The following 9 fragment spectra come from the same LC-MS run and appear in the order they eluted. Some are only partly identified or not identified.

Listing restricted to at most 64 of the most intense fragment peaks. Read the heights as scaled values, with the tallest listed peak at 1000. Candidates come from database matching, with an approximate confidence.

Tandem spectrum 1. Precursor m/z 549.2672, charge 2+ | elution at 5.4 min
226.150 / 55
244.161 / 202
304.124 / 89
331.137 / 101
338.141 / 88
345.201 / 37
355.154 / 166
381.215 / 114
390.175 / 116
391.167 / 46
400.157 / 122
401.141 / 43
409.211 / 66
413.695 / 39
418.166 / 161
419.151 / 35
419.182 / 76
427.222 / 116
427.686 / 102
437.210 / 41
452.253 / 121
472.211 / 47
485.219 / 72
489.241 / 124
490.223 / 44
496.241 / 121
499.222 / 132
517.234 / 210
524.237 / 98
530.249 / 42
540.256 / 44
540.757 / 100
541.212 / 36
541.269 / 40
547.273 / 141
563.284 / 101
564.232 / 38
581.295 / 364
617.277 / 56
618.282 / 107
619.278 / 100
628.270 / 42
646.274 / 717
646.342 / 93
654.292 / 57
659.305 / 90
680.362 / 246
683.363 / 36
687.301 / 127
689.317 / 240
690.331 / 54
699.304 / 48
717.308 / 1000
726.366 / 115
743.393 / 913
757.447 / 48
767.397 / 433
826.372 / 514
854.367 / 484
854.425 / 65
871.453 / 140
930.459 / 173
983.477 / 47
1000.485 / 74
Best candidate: unidentified

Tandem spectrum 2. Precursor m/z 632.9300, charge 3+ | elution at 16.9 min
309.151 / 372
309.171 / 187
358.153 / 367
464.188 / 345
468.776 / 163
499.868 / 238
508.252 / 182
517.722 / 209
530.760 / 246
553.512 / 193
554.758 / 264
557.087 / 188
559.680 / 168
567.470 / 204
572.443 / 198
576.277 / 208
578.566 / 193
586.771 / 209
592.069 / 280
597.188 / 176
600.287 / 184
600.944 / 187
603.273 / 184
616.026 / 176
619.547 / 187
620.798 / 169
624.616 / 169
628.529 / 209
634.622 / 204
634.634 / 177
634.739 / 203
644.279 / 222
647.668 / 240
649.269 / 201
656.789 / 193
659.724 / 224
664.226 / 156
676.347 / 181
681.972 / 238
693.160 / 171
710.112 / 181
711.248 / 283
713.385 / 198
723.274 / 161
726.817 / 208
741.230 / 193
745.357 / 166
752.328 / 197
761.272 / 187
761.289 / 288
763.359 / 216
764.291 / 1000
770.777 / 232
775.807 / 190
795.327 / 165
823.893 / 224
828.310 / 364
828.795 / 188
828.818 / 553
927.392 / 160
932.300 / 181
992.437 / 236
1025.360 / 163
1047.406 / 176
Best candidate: LKPPNYC(cam)EMDGQC(cam)ER
Estimated confidence: leaning
Peak assignments: y3 464.188, y5 649.269, y6 764.291, y13++ 828.310, b6 713.385, y12-H2O++ 770.777, b11-H2O++ 644.279, y13++ isotope 828.818

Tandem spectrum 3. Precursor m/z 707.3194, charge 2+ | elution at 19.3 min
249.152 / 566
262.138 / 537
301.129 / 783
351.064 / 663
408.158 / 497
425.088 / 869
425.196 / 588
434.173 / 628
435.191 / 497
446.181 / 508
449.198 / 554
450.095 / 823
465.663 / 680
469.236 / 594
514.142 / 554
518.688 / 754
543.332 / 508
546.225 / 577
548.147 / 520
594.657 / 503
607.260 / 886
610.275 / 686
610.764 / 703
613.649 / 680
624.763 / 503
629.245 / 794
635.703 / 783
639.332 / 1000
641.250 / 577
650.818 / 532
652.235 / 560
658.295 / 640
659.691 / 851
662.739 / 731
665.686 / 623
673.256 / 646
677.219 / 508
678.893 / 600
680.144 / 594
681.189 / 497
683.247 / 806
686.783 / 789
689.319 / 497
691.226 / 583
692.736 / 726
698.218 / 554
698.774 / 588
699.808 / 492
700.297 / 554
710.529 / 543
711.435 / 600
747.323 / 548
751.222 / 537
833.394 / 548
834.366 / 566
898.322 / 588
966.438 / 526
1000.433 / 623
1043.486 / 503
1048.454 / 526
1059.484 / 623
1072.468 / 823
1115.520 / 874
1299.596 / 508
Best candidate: HYFNEIGQYDK
Estimated confidence: tentative
Peak assignments: y2 262.138, y3 425.196, y5 610.275, y8 966.438, b2 301.129, b5-H2O 673.256

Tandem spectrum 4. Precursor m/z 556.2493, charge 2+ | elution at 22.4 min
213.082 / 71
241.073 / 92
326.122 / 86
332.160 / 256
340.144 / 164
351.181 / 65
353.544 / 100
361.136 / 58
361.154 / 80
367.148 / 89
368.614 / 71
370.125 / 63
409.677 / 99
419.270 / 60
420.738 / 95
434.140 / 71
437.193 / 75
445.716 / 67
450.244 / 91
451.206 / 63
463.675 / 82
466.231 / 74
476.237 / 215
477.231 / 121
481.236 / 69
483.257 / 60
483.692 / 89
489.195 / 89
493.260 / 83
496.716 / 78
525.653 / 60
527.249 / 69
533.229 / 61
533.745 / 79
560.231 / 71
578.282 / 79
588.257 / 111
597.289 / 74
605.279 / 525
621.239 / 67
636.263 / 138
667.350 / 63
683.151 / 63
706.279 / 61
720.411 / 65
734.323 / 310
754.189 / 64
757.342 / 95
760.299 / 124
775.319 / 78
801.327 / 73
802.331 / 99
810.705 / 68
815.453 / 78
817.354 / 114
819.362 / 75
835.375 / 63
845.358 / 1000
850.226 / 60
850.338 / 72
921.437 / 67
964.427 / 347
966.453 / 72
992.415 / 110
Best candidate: FFT(-h2o)EEVDSR
Estimated confidence: leaning
Peak assignments: y4 476.237, y5 605.279, y6 734.323, y7 817.354, y8 964.427, b5 636.263, b7 850.338, y5-NH3 588.257, int(FT(-h2o)EE) 489.195

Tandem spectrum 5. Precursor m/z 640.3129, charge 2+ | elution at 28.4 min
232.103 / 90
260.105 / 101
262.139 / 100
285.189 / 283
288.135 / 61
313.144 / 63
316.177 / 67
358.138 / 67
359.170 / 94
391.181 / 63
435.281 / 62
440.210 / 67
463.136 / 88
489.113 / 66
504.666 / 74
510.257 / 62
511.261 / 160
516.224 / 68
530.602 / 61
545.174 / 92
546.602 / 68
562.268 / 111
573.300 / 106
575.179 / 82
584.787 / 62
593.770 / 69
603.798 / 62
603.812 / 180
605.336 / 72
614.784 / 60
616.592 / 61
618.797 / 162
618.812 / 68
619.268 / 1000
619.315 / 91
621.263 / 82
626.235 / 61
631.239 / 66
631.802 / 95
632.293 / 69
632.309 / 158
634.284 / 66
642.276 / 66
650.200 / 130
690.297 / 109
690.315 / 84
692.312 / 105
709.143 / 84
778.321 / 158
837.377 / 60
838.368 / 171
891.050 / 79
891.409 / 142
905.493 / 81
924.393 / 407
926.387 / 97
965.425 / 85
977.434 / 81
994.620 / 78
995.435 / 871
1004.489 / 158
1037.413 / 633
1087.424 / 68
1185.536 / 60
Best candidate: LK(carb)ASFAPMEDK
Estimated confidence: fairly confident
Peak assignments: y2 262.139, y3 391.181, y5 619.268, y6 690.315, y7 837.377, y9 995.435, b2 285.189, y9-H2O 977.434, b5-NH3 573.300, precursor-NH3++ 631.802, int(PME) 358.138

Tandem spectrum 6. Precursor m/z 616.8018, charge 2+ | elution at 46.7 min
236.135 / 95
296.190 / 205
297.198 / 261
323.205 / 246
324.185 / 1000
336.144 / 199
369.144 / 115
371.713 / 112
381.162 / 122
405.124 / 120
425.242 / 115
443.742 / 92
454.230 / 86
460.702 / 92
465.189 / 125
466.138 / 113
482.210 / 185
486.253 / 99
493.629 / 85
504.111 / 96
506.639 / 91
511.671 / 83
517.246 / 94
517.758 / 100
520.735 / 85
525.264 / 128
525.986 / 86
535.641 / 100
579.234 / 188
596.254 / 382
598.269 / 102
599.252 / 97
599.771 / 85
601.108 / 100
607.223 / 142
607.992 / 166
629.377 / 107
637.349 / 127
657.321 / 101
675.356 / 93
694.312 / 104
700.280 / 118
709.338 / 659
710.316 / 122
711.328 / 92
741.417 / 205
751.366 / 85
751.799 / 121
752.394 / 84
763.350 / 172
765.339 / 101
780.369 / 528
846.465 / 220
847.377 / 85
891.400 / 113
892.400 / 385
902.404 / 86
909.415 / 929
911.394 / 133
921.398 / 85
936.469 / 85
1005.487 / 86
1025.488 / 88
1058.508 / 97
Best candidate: LN(-nh3)LEAINFC(cam)R
Estimated confidence: leaning
Peak assignments: y3 482.210, y4 596.254, y5 709.338, y6 780.369, y7 909.415, b3 324.185, b6 637.349, y3-NH3 465.189, y4-NH3 579.234, y6-NH3 763.350, y7-H2O 891.400, a3 296.190

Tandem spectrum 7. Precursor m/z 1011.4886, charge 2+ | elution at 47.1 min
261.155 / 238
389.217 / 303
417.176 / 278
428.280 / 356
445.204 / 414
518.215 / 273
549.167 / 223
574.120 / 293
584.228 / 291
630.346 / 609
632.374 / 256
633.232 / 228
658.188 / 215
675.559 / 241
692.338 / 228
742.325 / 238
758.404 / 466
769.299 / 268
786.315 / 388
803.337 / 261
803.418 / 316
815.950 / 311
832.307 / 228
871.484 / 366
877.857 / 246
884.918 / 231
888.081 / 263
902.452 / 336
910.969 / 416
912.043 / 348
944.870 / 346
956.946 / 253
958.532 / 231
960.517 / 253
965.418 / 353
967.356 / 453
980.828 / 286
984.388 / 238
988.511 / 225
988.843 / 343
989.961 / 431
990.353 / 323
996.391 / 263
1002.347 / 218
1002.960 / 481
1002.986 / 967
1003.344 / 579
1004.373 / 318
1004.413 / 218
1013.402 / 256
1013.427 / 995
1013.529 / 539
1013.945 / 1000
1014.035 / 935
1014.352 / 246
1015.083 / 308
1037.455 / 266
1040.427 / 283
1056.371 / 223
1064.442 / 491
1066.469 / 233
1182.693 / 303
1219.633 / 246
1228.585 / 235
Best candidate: SNSQTN(deam)GLNFSLQQLQNK
Estimated confidence: leaning
Peak assignments: y2 261.155, y3 389.217, y5 630.346, y6 758.404, y7 871.484, y8 958.532, y10 1219.633, y14++ 803.418, y16++ 910.969, b4 417.176, b5 518.215, y16-NH3++ 902.452, b8-NH3 786.315, precursor-NH3++ 1002.986

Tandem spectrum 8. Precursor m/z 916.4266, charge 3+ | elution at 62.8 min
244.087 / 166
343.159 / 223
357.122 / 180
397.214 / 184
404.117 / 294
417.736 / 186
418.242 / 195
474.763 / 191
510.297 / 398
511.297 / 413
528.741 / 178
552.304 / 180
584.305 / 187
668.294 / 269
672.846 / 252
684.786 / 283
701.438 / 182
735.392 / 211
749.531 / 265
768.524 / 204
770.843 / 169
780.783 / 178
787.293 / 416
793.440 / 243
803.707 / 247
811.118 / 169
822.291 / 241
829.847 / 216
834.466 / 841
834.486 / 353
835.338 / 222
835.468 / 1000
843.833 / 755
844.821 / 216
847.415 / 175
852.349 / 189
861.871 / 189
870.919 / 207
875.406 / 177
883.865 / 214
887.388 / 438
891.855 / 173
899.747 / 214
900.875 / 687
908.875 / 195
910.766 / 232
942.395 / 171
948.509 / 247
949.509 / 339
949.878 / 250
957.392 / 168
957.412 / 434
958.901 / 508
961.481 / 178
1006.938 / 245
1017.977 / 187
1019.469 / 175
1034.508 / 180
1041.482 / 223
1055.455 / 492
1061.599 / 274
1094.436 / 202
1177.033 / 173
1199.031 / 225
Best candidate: SHSENLC(cam)QVDC(cam)QDLLNPNLLAGIH
Estimated confidence: fairly confident
Peak assignments: y4 397.214, y5 510.297, y8 834.486, y8++ 417.736, y9 948.509, y9++ 474.763, y10 1061.599, b6 668.294, b9 1055.455, b13++ 787.293, b14++ 843.833, b16++ 957.412, b14-NH3++ 835.338, b15-NH3++ 891.855, precursor-NH3+++ 910.766, int(QVD) 343.159, int(DC(cam)Q) 404.117, y8++ isotope 418.242

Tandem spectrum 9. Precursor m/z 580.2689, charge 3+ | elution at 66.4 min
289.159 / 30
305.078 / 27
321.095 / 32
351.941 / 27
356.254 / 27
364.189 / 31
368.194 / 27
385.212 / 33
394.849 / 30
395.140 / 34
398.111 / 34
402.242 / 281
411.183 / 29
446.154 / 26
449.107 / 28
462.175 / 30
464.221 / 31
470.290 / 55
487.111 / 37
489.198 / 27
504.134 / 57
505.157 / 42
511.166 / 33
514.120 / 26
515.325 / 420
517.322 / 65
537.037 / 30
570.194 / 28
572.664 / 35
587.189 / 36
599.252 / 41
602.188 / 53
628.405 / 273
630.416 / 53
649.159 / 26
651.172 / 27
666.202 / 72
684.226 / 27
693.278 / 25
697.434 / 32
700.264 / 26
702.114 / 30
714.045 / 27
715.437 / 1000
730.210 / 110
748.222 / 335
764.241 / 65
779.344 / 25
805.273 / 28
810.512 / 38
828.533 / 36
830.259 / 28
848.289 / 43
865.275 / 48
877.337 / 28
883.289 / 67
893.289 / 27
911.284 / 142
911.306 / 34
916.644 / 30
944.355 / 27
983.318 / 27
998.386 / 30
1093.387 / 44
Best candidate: (fo)-M(ox)PC(cam)AEDYLSLILNR
Estimated confidence: leaning
Peak assignments: y2 289.159, y3 402.242, y4 515.325, y5 628.405, y6 715.437, b6 748.222, b7 911.284, y3-NH3 385.212, y6-H2O 697.434, y7-H2O 810.512, b6-CH4SO 684.226, b6-H2O 730.210, b9-H2O 1093.387, a7 883.289

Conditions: Recorded for this sample: organism: Macaca fascicularis; material: sperm. Cleavage enzyme: trypsin. Spectrometer: timsTOF Pro.